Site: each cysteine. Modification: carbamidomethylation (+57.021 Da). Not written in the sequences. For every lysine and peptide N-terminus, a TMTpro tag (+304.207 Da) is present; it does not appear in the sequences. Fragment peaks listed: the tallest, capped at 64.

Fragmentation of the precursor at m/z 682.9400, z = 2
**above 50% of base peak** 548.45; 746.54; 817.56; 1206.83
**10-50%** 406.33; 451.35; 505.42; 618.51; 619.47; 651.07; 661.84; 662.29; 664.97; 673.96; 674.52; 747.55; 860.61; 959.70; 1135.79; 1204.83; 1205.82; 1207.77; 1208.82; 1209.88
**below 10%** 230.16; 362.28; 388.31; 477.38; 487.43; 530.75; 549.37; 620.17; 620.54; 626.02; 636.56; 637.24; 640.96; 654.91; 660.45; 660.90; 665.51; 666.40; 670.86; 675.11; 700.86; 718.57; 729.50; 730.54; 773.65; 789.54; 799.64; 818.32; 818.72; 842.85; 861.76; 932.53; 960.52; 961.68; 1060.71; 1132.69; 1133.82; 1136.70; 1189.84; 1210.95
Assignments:
mz,ion
406.33,b1
451.35,y1
477.38,a2
487.43,b2-H2O
505.42,b2
548.45,y2
549.37,y2 13C
618.51,b3
619.47,y3
673.96,parent-H2O++
718.57,a4
730.54,y4-NH3
746.54,b4
747.55,y4
789.54,a5
799.64,b5-H2O
817.56,b5
860.61,y5
861.76,y5 13C
959.70,y6
960.52,y6 13C
Proposed sequence: TVLQAPK 99%
Mods: only the fixed ones | Monoisotopic mass: 1363.8684 Da | Matched intensity: 54% | Bonds covered: 6 of 6 | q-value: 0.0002 | From protein: Epithelial splicing regulatory protein 2 (ESRP2, Q9H6T0) | Position in protein: 716-722 | Organism: Homo sapiens | Residues the ladder does not order: none

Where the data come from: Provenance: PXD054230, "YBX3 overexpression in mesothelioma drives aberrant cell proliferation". Taxon: Homo sapiens. Protein cleavage by trypsin. Acquisition details: instrument Orbitrap Fusion Lumos, fragmentation CID. MS2 resolution: low (0.5 m/z tolerance).